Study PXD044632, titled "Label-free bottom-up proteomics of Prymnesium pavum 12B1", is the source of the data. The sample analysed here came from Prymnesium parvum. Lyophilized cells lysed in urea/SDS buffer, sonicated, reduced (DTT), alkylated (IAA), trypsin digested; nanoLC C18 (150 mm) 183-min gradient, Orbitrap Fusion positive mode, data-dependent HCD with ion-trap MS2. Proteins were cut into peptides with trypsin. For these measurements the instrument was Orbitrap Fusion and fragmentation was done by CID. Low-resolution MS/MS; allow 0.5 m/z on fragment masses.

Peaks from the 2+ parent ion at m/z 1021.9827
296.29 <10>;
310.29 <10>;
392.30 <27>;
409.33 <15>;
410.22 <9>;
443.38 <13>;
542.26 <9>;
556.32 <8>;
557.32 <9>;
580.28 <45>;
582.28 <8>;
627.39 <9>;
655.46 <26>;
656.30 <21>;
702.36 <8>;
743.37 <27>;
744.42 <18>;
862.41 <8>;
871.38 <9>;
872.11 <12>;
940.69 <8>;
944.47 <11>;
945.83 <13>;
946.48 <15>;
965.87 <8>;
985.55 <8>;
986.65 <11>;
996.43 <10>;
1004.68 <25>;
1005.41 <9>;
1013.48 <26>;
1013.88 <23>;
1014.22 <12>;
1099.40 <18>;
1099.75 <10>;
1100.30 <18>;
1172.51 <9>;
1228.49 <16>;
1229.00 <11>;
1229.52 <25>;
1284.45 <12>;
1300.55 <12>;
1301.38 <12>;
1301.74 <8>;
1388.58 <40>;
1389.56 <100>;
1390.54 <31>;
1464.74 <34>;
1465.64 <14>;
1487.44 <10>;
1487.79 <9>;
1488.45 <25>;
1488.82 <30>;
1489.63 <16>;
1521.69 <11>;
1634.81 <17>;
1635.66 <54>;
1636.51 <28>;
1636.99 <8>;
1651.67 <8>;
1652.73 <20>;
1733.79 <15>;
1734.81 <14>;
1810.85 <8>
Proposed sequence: LPVVFVC[Carbamidomethyl]ENNQYGMGTSK
P(correct): 0.99
Could also be: none found
PTMs: carbamidomethylation on C7
Chemical formula: C89H139N23O28S2
Matched intensity: 32%
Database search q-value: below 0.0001
Protein: pyruvate dehydrogenase (acetyl-transferring) (AB1Y20_023430, A0AB34JG81)
Taxon: Prymnesium parvum
Precursor neutral mass: 2041.951 Da
Identified fragments:
296.29 <10> [?];
310.29 <10> [b3];
392.30 <27> [y4];
409.33 <15> [b4];
410.22 <9> [?];
443.38 <13> [?];
542.26 <9> [?];
556.32 <8> [b5];
557.32 <9> [?];
580.28 <45> [y6];
582.28 <8> [?];
627.39 <9> [a6];
655.46 <26> [b6];
656.30 <21> [?];
702.36 <8> [?];
743.37 <27> [y7];
744.42 <18> [?];
862.41 <8> [?];
871.38 <9> [y8];
872.11 <12> [?];
940.69 <8> [?];
944.47 <11> [b8];
945.83 <13> [?];
946.48 <15> [?];
965.87 <8> [?];
985.55 <8> [y9];
986.65 <11> [?];
996.43 <10> [?];
1004.68 <25> [?];
1005.41 <9> [?];
1013.48 <26> [?];
1013.88 <23> [?];
1014.22 <12> [?];
1099.40 <18> [y10];
1099.75 <10> [?];
1100.30 <18> [?];
1172.51 <9> [b10];
1228.49 <16> [y11];
1229.00 <11> [?];
1229.52 <25> [?];
1284.45 <12> [?];
1300.55 <12> [b11];
1301.38 <12> [b11 iso1];
1301.74 <8> [?];
1388.58 <40> [y12];
1389.56 <100> [?];
1390.54 <31> [?];
1464.74 <34> [?];
1465.64 <14> [?];
1487.44 <10> [?];
1487.79 <9> [y13];
1488.45 <25> [?];
1488.82 <30> [?];
1489.63 <16> [?];
1521.69 <11> [?];
1634.81 <17> [y14 or b14-NH3];
1635.66 <54> [?];
1636.51 <28> [?];
1636.99 <8> [?];
1651.67 <8> [b14];
1652.73 <20> [?];
1733.79 <15> [y15];
1734.81 <14> [y15 iso1];
1810.85 <8> [?]